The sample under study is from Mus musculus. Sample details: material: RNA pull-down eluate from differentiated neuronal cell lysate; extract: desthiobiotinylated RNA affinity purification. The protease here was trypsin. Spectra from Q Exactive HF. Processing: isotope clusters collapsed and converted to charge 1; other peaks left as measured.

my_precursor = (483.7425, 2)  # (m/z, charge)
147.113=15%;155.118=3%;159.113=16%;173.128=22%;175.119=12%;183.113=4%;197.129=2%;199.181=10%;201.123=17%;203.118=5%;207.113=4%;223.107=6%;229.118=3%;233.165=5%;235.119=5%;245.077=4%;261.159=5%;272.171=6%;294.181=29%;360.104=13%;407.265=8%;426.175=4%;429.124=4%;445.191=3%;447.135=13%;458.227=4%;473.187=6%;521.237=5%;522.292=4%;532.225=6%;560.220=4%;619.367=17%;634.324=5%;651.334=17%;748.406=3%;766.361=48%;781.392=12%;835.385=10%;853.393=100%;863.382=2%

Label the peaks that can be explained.
147.113 (y1 +K); 294.181 (y2 +F); 407.265 (y3 +L); 522.292 (y4 +D); 651.334 (y5 +E); 766.361 (y6 +D); 853.393 (y7 +S); 201.123 (b2 +LS); 445.191 (b4 +DE); 560.220 (b5 +D); 835.385 (y7-H2O); 183.113 (b2-H2O); 173.128 (a2); 532.225 (a5); 229.118 (internal DL); 233.165 (internal LF-CO); 245.077 (internal DE); 261.159 (internal LF); 360.104 (internal DED); 447.135 (internal SDED); 473.187 (internal DEDL)

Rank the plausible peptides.
LSDEDLFK
Probability correct: 0.99
Close rivals: none

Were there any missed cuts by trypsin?
No site was missed.

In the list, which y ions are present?
y1, y2, y3, y4, y5, y6 and y7.

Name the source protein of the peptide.
Dedicator of cytokinesis protein 6 (Dock6, Q8VDR9), residues 465 to 472 (not unique: other genes encoding it, 3).